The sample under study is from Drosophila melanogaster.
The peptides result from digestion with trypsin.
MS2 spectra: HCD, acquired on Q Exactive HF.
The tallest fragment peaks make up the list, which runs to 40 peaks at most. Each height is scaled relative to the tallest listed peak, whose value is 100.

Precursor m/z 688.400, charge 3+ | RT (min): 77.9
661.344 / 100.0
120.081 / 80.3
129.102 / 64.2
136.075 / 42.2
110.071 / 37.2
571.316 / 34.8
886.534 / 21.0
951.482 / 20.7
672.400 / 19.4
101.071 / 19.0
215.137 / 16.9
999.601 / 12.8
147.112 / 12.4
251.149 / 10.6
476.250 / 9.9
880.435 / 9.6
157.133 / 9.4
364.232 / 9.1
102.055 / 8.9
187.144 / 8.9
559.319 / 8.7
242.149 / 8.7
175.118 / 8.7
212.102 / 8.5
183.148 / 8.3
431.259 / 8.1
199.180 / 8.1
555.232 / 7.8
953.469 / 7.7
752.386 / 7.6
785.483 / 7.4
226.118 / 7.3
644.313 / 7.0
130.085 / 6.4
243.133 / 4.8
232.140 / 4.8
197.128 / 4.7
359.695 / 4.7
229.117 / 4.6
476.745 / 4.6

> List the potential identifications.
VEHATTIQAIITILQANVK
Confidence: 99%

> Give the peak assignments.
101.071 imm Q; 102.055 imm E; 110.071 imm H; 129.102 y1-H2O; 130.085 y1-NH3; 147.112 y1; 229.117 b2; 431.259 y4; 476.250 b9^2; 559.319 y5; 672.400 y6; 752.386 b7; 785.483 y7; 880.435 b8; 886.534 y8; 951.482 b9; 999.601 y9

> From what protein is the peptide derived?
SD06908p (Q8T3T8), residues 208 to 226 (not unique: other genes encoding it, 1).

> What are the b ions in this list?
b2, b7, b8 and b9.

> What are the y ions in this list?
y1, y4, y5, y6, y7, y8 and y9.